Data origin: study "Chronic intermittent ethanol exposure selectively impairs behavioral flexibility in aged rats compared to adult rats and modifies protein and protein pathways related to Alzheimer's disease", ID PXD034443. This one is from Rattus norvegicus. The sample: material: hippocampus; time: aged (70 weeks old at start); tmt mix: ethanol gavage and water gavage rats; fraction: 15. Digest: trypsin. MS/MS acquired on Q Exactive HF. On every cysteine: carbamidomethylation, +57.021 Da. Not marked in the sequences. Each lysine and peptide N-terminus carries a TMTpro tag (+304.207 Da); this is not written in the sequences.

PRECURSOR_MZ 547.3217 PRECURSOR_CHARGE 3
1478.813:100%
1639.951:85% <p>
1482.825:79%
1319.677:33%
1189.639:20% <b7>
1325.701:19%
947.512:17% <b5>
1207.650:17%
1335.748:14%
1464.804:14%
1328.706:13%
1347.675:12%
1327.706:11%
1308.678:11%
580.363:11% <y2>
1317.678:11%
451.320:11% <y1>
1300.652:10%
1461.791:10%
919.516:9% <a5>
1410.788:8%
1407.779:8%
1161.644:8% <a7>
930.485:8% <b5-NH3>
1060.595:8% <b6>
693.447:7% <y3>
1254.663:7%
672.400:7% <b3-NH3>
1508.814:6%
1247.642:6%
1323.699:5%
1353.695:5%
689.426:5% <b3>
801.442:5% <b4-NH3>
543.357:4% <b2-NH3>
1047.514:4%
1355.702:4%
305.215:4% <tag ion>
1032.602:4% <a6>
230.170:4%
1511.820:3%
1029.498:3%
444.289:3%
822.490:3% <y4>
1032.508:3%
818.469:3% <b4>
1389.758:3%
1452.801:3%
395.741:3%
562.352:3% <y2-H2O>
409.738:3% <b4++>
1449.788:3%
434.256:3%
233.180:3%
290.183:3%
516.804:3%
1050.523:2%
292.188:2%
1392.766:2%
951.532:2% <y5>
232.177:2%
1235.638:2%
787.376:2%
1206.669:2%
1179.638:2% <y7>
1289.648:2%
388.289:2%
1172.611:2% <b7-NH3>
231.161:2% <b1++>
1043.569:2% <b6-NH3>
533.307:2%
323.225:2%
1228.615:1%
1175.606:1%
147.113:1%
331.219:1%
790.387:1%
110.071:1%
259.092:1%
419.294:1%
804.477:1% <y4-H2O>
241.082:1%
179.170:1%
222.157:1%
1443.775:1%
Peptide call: RVEEELEK (0.99)
Modifications: only the fixed ones
Calculated mass: 1638.9438 Da
Explained intensity: 33%
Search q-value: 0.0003
Protein's organism: Rattus norvegicus
Precursor neutral mass: 1638.943 Da